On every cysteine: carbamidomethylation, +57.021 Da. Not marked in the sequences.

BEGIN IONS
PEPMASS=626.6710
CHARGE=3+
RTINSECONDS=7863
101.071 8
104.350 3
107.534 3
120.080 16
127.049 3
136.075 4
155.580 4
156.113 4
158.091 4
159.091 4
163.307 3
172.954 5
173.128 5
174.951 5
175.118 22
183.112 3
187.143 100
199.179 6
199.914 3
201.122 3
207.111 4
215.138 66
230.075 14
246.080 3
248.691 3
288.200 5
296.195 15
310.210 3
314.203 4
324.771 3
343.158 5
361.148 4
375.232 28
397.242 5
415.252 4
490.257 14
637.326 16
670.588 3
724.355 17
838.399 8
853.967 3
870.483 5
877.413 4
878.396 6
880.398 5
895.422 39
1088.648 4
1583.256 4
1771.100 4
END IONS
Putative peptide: TLVTLLDNLGNSFDSLR
Match probability: 99%
Formula: C82H136N22O28; Calculated monoisotopic mass: 1876.9894 Da; Error: +0.9 ppm; Cleavages seen: 12 of 16; From protein: BMA-AMPH-1 (bma-amph-1, A0A0K0JF81); Protein's organism: Brugia malayi; Residues whose order the peaks leave open: T1-L2, L5-N8
Interpreted peaks: y1 175.118 | y2 288.200 | y3 375.232 | y4 490.257 | y5 637.326 | y6 724.355 | y7 838.399 | y8 895.422 | b2 215.138 | b3 314.203 | b4 415.252 | b8 870.483 | y1-17 158.091 | y8-18 877.413 | y8-17 878.396 | b3-18 296.195 | b4-18 397.242 | a2 187.143 | internal VT-28 173.128 | internal VT-18 183.112 | internal VT 201.122 | internal DN 230.075 | internal LDN 343.158 | F immonium 120.080

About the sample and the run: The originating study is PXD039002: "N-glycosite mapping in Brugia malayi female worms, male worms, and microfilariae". Species: Brugia malayi. Sample details: material: whole worms; time: adult female; treatment: PNGase F deglycosylation in 18O water; extract: total tryptic peptides (no enrichment). Cleavage enzyme: trypsin. The peptide ions were fragmented by HCD; the mass spectrometer was Q Exactive.